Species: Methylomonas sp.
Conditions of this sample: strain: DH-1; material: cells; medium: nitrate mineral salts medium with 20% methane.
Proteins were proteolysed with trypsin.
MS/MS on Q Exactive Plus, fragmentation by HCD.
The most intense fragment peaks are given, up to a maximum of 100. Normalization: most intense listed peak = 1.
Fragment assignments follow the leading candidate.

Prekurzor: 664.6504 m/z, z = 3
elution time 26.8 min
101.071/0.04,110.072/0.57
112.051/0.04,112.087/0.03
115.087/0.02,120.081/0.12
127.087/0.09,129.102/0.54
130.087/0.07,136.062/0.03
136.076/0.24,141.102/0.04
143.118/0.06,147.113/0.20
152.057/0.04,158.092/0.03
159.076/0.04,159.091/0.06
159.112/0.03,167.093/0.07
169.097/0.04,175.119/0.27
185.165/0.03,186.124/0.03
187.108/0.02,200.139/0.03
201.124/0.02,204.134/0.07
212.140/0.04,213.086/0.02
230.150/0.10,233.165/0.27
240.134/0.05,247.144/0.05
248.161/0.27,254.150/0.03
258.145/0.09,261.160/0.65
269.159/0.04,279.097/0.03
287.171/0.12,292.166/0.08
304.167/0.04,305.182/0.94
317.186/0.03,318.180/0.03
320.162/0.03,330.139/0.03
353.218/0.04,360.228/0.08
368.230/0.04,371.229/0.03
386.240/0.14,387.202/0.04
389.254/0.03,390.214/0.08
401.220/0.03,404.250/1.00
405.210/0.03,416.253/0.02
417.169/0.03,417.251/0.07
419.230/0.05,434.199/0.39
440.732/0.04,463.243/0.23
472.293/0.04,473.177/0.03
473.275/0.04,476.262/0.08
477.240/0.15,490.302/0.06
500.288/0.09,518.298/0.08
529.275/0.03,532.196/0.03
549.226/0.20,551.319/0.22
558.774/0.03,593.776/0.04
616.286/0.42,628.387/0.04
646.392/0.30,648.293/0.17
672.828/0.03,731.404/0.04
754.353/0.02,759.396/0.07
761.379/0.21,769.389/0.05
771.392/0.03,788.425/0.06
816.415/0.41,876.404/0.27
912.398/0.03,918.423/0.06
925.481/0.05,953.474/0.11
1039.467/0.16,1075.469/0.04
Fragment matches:
- y1 +R, 175.12
- y4 +SGD, 434.20
- y5 +D, 549.23
- y6 +V, 648.29
- y7 +L, 761.38
- y8 +D, 876.40
- y9 +Y, 1039.47
- y15^2, 918.42
- b2 +[Carbamidomethyl]-VY, 320.16
- b3 +R, 476.26
- b5 +PW, 759.40
- b6 +G, 816.42
- b7 +H, 953.47
- b7^2, 477.24
- b8^2 +Y, 558.77
- b9^2 +D, 616.29
- b10^2 +L, 672.83
- y1-17, 158.09
- y3-17, 330.14
- y4-17, 417.17
- y5-17, 532.20
- a1, 129.10
- a2, 292.17
- a6, 788.43
- a7, 925.48
- internal GHYD, 473.18
- imm. H, 110.07
- imm. R-17, 112.09
- imm. Y, 136.08
- imm. W, 159.09
Candidate sequences: {"[Carbamidomethyl]-VYRPWGHYDLVDSGDR": "80%", "none of these": "20%"}